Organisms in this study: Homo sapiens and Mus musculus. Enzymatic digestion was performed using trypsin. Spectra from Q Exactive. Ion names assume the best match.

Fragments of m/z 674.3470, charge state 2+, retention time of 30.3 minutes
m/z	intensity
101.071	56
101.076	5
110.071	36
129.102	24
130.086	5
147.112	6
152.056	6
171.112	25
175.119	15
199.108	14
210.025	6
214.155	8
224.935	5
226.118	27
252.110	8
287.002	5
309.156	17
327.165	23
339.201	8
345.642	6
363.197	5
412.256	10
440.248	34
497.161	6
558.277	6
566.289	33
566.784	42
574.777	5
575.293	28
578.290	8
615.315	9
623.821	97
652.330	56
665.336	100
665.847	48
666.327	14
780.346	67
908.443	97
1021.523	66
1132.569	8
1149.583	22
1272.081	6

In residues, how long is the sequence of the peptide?
The peptide has 12 residues.

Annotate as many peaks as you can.
y1 +R = 175.119, y3 +TS = 363.197, y5 +SQ = 578.290, y7 +DS = 780.346, y8 +K = 908.443, y9 +L = 1021.523, y10 +Q = 1149.583, y10^2 = 575.293, y11^2 +P = 623.821, b2 +TP = 199.108, b3 +Q = 327.165, b4 +L = 440.248, y10-NH3 = 1132.569, y10-H2O^2 = 566.289, y10-NH3^2 = 566.784, y11-NH3^2 = 615.315, b3-H2O = 309.156, a2 = 171.112, a4 = 412.256, precursor-H2O^2 = 665.336, internal-PQ = 226.118, internal-PQL = 339.201, Imm-Q = 101.071

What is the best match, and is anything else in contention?
- TPQLKDSSQTSR (very strong, 99%)

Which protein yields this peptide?
La-related protein 1 (LARP1, Q6PKG0, Homo sapiens), residues 788 to 799.